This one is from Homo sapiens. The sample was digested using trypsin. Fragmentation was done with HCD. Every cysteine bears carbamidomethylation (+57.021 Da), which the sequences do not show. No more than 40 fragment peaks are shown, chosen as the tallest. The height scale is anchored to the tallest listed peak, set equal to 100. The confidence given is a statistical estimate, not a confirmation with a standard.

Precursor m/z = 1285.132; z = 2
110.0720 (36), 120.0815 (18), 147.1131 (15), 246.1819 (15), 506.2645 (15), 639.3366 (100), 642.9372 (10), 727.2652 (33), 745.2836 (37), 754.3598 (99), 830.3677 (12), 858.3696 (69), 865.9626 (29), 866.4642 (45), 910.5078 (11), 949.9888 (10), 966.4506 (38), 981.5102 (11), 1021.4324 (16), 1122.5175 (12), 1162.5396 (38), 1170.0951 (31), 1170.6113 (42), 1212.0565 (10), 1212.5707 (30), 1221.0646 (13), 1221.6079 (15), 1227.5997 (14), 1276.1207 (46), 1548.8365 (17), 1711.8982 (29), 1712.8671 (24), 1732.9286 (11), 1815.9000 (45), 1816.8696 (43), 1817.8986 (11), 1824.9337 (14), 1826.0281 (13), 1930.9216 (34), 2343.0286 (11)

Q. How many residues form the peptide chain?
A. 21 residues.

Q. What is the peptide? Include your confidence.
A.
  DDEFTHLYTLIVRPDN[Deamidated]TYEVK | 0.99

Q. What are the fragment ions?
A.
y1+	147.1131
y2+	246.1819
y5+	639.3366
y6+	754.3598
y8+	966.4506
y10+	1221.6079
y13+	1548.8365
y14+	1711.8982
y16++	981.5102
y19++	1170.0951
y20++	1227.5997
b6+	745.2836
b7+	858.3696
b8+	1021.4324
b15+	1815.9000
b16+	1930.9216
b19++	1162.5396
b20++	1212.0565
b6-H2O+	727.2652
a7+	830.3677
prec-H2O++	1276.1207
Imm-H	110.0720
Imm-F	120.0815